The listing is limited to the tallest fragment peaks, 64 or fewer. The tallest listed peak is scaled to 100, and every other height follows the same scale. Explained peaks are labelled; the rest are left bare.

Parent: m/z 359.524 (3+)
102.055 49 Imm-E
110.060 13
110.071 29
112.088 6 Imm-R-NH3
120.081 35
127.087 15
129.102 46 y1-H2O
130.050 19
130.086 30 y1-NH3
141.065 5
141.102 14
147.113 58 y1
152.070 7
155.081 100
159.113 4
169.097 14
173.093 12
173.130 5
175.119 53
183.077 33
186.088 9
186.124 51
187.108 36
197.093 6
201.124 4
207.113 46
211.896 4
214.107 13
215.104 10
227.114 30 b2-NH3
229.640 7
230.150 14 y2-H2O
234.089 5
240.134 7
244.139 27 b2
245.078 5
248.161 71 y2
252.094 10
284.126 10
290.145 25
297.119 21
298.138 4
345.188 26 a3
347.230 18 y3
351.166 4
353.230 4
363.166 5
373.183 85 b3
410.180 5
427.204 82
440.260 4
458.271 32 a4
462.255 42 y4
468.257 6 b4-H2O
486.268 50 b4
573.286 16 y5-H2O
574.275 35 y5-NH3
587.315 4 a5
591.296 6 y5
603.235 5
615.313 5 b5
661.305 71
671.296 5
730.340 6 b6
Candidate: SRELEDVTK (prob. 0.99)
Modifications: none | Molecular formula: C44H77N13O18 | Calculated monoisotopic mass: 1075.5510 Da | Explained intensity: 45% | From protein: Chromosome partition protein Smc (smc, P51834) | Position in protein: 676-684 | Taxon: Bacillus subtilis | Residues the ladder does not order: S1-R2

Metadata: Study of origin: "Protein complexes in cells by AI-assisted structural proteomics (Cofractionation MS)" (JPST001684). The sample derives from Bacillus subtilis subsp. subtilis str. 168. Enzyme: trypsin. Instrument of acquisition: Q Exactive.